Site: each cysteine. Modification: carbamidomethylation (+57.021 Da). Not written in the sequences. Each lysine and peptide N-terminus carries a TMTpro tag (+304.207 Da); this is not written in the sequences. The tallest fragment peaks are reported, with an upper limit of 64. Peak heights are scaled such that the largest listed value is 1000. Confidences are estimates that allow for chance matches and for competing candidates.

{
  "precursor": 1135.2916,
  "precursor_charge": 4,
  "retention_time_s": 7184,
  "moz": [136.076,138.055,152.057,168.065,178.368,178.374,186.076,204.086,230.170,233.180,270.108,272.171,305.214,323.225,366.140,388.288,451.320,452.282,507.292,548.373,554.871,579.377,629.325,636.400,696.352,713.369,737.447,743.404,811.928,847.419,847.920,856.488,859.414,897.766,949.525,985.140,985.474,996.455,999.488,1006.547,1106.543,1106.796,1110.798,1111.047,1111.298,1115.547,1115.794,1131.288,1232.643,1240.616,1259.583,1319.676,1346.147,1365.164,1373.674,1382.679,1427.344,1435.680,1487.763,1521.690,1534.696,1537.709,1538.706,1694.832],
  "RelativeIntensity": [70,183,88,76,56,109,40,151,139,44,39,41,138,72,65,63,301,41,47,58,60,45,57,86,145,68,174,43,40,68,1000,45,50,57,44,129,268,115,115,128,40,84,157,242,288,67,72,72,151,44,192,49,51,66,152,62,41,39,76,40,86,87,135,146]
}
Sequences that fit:
* FEDYLREPAPGDPGCGPEELRPPS[+79.9663]PASPEGPDTGQK (confidence 0.85)
Mods: phosphorylation on S24
Molecular formula: C182[13C]14H300N47[15N]4O68PS
Calculated monoisotopic mass: 4537.1394 Da
Error: -0.5 ppm
Bonds covered: 15 of 35
Neutral mass: 4537.137 Da
Explained peaks: 451.320 y(1); 579.377 y(2); 636.400 y(3); 737.447 y(4); 949.525 y(6); 1006.547 y(7); 1232.643 y(9); 1319.676 y(10); 1487.763 y(12); 452.282 b(1); 696.352 b(3); 859.414 b(4); 629.325 b(7)++; 713.369 b(9)++; 1694.832 b(12); 847.920 b(12)++; 1373.674 y(11)-NH3; 1115.547 y(18)-NH3++; 1240.616 b(7)-NH3; 996.455 b(15)-NH3++; 1110.798 precursor-H3PO4++++; 270.108 int(PGD); 136.076 imm. Y; 305.214 intact tag; 1111.047 precursor-H3PO4++++ isotope; 1111.298 precursor-H3PO4++++ 2nd isotope

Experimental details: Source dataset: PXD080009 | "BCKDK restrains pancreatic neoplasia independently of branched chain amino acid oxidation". The sample was taken from Mus musculus. Sample details: material: pancreas tissue; extract: phosphopeptide enrichment (Fe-NTA). Protease for the digest: trypsin. Instrument = Orbitrap Fusion Lumos; fragmentation = HCD.